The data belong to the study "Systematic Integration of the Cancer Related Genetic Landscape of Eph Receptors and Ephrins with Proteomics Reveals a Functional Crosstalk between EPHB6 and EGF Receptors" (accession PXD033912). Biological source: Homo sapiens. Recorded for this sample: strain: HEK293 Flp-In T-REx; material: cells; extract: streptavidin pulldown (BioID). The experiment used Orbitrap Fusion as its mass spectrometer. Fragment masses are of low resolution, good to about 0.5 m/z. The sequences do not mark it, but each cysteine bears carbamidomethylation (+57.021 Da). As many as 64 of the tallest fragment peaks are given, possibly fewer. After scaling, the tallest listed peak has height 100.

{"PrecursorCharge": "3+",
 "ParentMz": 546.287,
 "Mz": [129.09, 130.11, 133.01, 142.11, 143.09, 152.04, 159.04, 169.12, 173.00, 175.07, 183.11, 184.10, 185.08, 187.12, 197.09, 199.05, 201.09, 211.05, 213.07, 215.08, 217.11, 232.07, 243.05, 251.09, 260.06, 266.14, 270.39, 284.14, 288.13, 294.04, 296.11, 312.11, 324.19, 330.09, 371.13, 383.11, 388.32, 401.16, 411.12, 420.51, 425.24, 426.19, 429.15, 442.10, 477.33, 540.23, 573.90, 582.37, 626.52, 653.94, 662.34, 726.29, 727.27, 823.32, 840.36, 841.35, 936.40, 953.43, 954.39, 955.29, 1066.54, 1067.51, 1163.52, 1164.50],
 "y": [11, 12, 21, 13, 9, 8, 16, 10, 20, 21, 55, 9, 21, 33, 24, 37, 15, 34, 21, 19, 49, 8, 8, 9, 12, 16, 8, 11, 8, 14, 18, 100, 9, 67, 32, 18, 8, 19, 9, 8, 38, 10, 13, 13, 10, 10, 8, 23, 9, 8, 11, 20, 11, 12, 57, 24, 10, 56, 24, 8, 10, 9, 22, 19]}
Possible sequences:
1) LTVCPIINGEDHLR - 99%
Modifications: only the fixed ones | Chemical formula: C70H117N21O22S | Calculated monoisotopic mass: 1635.8403 Da | Protein's organism: Homo sapiens | Neutral mass: 1635.839 Da
Peak labels: 840.36 (y7) | 953.43 (y8) | 425.24 (y3) | 187.12 (a2) | 197.09 (b2-H2O) | 841.35 (y7+i) | 954.39 (y8+i) | 582.37 (y10^2) | 1163.52 (y10) | 175.07 (y1) | 213.07 (y3^2) | 726.29 (y6) | 1164.50 (y10+i) | 215.08 (b2) | 296.11 (b3-H2O) | 442.10 (y11^3) | 823.32 (y7-NH3) | 662.34 (y11^2) | 727.27 (y6+i) | 936.40 (y8-NH3) | 1066.54 (y9) | 540.23 (y4) | 426.19 (y3+i) | 477.33 (y8^2) | 288.13 (y2) | 420.51 (y7^2)